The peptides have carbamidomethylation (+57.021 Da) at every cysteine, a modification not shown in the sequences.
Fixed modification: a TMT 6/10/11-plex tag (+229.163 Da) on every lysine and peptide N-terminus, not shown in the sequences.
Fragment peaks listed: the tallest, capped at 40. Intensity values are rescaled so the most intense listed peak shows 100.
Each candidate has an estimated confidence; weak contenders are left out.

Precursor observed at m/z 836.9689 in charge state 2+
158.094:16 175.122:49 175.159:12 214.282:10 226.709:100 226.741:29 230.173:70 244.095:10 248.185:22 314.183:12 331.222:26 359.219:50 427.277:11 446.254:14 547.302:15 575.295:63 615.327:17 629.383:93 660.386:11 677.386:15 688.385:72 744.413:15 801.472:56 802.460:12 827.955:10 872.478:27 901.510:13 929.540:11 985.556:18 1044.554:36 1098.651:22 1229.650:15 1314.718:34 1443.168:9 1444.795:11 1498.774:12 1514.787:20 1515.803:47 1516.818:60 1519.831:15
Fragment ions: 175.122 is y1 +R, 629.383 is y6, 744.413 is y7 +D, 872.478 is y8 +Q, 985.556 is y9 +I, 1098.651 is y10 +L, 1314.718 is y12 +SE, 359.219 is b1 +E, 446.254 is b2 +S, 575.295 is b3 +E, 688.385 is b4 +L, 801.472 is b5 +I, 929.540 is b6 +Q, 1044.554 is b7 +D, 1229.650 is b9 +NA, 158.094 is y1-NH3, 314.183 is y3-NH3, 427.277 is y4-NH3, 331.222 is a1, 547.302 is a3, 660.386 is a4, 827.955 is prec-H2O²⁺, 244.095 is int(QD), 230.173 is whole tag
Interpretation: ESELIQDNALGVR
Probability: 0.99
Calculated monoisotopic mass: 1671.8995 Da | Precursor error: +14.2 ppm | Backbone bonds with an ion: 9 of 12 | Observed mass: 1671.923 Da

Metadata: Organism: Arabidopsis thaliana. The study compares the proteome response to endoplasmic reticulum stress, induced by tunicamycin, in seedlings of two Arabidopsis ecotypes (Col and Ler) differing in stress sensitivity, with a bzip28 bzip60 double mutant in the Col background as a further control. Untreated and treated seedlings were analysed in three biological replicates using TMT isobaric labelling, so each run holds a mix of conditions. Experimental condition: material: whole seedlings. Enzyme used for proteolysis: trypsin. For these measurements the instrument was Q Exactive and fragmentation was done by HCD.